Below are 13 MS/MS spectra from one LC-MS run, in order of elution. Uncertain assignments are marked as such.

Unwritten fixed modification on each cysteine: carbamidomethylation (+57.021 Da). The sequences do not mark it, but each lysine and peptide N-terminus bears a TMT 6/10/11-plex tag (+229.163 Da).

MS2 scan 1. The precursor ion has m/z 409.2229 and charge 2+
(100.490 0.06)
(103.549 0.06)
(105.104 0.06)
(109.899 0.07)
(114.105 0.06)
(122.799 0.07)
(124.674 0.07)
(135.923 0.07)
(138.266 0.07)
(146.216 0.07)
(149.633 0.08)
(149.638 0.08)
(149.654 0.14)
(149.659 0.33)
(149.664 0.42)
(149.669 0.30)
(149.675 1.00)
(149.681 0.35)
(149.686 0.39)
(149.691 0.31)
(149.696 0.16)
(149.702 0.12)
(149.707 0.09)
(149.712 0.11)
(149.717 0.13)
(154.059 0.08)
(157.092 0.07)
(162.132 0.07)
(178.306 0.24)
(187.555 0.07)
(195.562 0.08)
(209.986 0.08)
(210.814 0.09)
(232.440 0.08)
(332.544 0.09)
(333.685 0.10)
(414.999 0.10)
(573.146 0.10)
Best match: not identified

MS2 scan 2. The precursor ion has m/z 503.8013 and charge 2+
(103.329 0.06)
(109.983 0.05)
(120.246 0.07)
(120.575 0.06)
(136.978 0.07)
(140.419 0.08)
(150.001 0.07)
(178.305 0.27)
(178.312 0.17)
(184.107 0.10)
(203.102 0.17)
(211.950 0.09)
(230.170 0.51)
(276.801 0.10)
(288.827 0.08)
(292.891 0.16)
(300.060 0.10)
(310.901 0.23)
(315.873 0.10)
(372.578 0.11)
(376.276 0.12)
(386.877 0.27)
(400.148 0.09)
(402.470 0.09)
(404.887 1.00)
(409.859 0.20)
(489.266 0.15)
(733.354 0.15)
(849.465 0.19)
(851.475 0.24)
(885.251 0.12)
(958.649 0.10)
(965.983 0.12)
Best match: none found

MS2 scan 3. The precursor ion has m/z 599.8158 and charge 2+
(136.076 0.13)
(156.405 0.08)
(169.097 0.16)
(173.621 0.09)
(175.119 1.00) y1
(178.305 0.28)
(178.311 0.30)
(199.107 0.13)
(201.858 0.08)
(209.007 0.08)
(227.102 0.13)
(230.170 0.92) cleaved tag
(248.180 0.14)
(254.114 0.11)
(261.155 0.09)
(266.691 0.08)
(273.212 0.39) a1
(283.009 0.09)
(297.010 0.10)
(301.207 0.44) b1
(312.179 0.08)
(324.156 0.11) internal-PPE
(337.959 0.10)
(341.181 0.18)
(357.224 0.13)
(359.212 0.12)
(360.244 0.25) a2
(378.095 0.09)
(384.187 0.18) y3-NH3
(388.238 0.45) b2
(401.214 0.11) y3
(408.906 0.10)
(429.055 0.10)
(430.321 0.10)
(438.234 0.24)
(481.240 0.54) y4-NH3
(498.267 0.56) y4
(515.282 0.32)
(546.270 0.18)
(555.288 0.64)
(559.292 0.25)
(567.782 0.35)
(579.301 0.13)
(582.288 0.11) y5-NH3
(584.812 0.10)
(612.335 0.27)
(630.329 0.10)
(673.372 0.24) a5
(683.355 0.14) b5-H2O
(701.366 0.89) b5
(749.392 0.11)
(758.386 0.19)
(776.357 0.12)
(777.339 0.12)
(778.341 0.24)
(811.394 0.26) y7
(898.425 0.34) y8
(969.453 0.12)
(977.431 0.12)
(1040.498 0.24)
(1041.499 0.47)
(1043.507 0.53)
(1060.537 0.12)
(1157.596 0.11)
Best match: ASPDTPPER
Confidence: likely, 70%

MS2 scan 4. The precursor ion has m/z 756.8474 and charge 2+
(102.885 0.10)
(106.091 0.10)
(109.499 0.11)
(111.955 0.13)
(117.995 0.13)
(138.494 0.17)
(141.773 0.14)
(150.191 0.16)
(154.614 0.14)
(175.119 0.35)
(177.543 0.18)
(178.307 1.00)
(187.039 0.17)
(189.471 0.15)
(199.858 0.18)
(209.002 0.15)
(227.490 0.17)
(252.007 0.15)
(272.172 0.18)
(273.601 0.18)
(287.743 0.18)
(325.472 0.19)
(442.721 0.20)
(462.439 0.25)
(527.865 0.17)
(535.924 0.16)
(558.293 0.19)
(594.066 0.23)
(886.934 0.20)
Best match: no confident match

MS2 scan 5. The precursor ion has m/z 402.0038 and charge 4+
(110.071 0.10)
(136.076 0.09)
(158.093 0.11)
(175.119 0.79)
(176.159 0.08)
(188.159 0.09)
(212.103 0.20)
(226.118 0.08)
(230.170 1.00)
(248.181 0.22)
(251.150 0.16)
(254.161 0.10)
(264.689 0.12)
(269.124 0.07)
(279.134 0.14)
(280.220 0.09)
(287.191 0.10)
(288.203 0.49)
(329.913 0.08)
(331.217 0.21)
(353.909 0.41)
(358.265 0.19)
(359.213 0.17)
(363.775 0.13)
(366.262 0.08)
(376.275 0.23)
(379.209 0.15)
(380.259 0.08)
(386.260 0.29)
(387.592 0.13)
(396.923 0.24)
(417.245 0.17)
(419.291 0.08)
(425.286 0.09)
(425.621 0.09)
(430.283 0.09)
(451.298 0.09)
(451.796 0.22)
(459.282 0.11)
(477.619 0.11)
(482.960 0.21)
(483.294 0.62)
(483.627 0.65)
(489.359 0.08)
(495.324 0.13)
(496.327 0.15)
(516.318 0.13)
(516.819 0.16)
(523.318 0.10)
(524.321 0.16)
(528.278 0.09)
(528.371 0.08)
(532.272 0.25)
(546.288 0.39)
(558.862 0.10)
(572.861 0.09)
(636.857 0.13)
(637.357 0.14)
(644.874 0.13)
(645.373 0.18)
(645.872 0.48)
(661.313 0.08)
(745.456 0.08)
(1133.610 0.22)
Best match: unidentified

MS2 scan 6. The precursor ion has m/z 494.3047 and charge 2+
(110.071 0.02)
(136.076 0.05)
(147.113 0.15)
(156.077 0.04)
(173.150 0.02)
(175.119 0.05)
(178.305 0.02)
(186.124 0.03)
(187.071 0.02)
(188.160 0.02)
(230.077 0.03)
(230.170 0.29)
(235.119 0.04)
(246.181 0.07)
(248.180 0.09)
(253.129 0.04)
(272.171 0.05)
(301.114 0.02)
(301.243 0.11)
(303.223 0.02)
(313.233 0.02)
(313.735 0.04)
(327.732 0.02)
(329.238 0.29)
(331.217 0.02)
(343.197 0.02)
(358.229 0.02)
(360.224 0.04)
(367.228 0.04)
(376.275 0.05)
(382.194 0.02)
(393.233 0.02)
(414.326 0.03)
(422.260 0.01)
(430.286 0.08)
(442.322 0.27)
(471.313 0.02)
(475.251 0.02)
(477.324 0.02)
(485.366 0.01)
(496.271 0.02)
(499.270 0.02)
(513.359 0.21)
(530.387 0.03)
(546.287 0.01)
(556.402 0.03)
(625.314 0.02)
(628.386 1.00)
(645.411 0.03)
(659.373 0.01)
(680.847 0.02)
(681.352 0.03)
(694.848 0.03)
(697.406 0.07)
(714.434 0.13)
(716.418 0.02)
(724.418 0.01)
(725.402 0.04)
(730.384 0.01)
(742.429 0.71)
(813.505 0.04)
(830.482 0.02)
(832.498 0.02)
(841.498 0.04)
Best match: none found

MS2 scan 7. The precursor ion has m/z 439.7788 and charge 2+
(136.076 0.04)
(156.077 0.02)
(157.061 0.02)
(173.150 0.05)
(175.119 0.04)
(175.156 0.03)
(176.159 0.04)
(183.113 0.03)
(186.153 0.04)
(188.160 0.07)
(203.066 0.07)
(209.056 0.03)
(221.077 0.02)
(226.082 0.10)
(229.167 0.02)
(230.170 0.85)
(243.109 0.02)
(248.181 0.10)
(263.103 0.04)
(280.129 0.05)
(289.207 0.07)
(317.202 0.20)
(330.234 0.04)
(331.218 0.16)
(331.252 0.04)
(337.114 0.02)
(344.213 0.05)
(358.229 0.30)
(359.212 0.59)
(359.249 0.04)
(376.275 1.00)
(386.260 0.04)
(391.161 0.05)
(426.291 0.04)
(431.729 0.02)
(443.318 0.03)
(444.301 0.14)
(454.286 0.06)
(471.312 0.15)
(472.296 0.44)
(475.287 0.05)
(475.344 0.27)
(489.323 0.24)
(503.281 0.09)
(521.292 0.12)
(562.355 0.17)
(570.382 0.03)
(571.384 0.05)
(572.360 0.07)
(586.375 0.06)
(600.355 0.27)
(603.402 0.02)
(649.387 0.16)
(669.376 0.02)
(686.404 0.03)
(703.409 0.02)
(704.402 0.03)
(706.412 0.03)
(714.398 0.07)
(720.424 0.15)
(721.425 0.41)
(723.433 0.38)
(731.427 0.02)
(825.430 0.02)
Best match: no peptide assigned

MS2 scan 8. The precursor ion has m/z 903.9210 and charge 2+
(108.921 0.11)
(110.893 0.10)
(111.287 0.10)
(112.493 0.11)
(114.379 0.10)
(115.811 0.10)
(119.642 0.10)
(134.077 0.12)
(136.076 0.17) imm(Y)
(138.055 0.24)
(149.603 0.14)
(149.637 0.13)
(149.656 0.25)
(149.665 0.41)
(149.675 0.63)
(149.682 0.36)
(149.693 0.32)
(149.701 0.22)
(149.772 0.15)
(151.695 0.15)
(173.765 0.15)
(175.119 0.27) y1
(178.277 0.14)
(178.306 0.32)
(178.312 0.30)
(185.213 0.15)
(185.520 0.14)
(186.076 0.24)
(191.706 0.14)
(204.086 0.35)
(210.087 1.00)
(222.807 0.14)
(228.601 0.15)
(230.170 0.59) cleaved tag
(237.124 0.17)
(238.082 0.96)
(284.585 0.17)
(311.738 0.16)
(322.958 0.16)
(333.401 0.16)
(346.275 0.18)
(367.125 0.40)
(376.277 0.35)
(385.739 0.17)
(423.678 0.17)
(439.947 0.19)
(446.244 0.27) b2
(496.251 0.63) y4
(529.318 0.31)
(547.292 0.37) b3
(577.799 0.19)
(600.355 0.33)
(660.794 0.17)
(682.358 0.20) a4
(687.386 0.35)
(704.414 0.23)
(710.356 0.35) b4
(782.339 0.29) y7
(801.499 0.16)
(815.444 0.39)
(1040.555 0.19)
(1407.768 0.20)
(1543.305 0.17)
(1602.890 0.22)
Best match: TDTYVTDNGDGTYR
Confidence: likely, 75%

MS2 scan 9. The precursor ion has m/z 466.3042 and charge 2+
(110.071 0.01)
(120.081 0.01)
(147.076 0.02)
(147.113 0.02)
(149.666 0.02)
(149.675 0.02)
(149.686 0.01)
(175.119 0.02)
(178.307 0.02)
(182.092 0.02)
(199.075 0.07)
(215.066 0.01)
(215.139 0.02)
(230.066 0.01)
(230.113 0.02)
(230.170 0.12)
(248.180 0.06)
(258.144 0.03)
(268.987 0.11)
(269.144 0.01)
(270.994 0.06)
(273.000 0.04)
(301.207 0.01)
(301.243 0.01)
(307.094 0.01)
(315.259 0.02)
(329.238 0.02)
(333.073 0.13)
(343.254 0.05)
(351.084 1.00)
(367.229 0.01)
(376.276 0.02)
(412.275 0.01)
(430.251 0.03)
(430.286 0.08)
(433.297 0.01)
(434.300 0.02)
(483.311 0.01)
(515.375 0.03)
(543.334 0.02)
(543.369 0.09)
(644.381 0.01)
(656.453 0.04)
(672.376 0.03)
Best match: not identified

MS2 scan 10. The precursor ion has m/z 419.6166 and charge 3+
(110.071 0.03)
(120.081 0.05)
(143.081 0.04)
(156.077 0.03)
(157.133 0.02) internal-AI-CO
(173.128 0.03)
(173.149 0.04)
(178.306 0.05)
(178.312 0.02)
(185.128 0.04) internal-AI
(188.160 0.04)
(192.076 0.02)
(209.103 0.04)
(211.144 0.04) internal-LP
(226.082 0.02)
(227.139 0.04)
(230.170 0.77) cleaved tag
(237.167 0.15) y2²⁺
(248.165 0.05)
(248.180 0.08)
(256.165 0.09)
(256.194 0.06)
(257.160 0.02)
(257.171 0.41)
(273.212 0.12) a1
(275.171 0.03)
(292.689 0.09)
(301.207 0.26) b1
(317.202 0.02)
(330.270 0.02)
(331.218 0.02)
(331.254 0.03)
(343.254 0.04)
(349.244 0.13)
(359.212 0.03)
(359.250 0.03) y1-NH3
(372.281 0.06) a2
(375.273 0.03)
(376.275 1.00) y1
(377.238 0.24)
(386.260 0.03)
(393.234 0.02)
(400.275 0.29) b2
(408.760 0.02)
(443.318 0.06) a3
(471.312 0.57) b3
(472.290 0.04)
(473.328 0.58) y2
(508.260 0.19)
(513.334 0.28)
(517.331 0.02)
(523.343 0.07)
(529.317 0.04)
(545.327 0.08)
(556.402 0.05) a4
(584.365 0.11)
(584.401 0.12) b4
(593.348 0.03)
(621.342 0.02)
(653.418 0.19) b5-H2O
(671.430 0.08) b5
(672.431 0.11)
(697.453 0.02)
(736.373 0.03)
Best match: AVAISLPK
Confidence: very likely, 95%
Elemental formula: C53[13C]8H107N11[15N]2O14
Share of listed intensity explained: 60%
Protein's organism: Mus musculus

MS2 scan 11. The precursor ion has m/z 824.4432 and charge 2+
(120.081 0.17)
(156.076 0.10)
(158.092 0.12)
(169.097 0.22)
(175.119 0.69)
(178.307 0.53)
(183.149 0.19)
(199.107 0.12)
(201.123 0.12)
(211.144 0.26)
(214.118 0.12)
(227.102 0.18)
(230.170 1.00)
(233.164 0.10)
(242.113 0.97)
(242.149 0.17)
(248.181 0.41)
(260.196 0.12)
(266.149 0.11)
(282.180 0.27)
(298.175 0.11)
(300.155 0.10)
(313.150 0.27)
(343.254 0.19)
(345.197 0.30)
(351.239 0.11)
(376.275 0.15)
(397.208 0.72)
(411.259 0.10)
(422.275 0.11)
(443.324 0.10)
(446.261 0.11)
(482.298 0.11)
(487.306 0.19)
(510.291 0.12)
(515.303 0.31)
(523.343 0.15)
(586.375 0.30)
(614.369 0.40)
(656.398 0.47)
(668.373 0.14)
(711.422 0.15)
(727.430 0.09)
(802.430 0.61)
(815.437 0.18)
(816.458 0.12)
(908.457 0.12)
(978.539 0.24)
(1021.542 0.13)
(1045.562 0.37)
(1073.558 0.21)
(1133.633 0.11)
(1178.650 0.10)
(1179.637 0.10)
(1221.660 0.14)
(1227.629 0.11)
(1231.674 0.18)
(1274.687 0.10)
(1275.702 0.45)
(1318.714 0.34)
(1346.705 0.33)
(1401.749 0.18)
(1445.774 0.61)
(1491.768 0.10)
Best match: none found

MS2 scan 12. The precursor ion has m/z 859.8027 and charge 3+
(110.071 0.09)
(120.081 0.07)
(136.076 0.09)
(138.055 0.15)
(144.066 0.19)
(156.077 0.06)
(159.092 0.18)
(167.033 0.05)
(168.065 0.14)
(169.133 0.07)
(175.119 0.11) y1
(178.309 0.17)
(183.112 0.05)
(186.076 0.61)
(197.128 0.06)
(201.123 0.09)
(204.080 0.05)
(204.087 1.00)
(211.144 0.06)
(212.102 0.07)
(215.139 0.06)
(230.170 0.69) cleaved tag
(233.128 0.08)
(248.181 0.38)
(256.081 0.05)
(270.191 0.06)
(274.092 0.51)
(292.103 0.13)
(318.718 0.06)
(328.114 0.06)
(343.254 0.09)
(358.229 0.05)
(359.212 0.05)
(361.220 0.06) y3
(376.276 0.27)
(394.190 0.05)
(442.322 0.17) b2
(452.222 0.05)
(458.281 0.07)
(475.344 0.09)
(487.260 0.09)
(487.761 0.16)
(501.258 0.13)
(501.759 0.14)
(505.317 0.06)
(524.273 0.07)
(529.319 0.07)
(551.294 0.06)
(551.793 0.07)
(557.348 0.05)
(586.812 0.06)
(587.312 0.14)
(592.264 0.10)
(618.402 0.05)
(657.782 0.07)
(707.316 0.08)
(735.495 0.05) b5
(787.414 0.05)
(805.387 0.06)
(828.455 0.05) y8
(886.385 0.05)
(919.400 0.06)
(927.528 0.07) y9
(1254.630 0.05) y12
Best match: VLPPVSTEGLTPDDVPALADSVR
Confidence: likely, 80%

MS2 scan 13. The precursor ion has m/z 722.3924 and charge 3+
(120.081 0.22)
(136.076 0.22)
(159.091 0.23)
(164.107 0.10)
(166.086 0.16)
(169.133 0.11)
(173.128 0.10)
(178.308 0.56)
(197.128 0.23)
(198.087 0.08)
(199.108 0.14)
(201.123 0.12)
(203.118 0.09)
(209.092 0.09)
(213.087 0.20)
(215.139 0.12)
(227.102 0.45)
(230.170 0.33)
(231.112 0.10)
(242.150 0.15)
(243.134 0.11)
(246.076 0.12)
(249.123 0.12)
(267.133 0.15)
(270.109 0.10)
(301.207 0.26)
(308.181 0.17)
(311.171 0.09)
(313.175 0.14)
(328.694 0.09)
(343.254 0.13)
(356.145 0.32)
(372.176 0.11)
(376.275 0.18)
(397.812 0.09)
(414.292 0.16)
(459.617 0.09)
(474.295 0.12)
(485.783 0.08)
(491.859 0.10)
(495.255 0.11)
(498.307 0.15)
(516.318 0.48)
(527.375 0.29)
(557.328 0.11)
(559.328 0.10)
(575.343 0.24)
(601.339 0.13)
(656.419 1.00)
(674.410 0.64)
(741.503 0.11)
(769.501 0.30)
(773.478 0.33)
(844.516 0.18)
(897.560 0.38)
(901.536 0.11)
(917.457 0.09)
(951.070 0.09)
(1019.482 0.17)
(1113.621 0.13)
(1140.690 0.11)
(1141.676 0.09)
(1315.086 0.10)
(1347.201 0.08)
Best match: unassigned

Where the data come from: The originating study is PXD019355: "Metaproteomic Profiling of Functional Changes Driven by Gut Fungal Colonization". Source organism: Mus musculus. Gnotobiotic mice were colonized with a bacterial consortium, a fungal consortium, both, or kept germ-free to study how gut fungi change the host proteome. Jejunal tissue was analysed with TMT 6-plex labelling, with several samples mixed in each run. Jejunal tissue lysed by bead-beating, trypsin digested, TMT 6-plex labelled, C18 nanoLC 120 min gradient, Orbitrap Fusion Lumos with MS2 and MS3 (SPS) acquisition. Recorded for this sample: material: jejunal tissue. Cleavage enzyme: trypsin. Spectra from Orbitrap Fusion Lumos, fragmentation method HCD.